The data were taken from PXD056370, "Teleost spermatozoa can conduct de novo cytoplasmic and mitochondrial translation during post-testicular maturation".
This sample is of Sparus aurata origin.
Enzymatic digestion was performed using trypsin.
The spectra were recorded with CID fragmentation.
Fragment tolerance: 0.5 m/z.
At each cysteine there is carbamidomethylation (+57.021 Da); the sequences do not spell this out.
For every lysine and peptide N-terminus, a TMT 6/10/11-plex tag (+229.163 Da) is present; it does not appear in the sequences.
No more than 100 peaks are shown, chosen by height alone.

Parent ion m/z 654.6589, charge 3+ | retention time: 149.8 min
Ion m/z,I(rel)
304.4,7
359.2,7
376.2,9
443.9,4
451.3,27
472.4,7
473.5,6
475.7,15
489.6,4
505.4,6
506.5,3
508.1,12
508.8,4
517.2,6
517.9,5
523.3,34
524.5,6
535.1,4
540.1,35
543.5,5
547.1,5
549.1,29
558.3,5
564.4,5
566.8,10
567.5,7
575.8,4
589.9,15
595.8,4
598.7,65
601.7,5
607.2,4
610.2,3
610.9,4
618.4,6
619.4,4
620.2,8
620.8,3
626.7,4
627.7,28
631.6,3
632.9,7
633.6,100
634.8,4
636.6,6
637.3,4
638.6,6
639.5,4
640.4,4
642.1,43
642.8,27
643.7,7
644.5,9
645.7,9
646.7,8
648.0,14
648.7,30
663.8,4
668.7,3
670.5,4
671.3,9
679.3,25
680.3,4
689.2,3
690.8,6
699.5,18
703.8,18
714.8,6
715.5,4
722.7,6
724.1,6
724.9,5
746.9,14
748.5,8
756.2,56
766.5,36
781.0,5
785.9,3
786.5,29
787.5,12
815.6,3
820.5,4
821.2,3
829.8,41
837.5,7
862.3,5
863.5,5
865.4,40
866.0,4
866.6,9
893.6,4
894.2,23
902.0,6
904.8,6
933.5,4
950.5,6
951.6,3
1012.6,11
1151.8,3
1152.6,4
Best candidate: AM[+15.9949]GIMNSFVSDIFER (prob. 90%); alternatively AMGIM[+15.9949]NSFVSDIFER (prob. 10%)
The site of the modification is ambiguous.
PTMs: oxidation on M2 | Error: -2.1 ppm | Share of listed intensity explained: 39% | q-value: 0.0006 | Residues the ladder does not order: A1-G3, M5-N6, E14-R15
Fragment ions for the leading candidate:
451.3	y3+
475.7	b7++
505.4	b3+
549.1	b8++
564.4	y4+
589.9	b9-H2O++
618.4	b4+
633.6	b10-H2O++
648.7	precursor-H2O+++
679.3	y5+
680.3	y5+ 13C
756.2	b12++
766.5	y6+
829.8	b13++
863.5	b6+
865.4	y7+
950.5	b7+
951.6	b7+ 13C
1012.6	y8+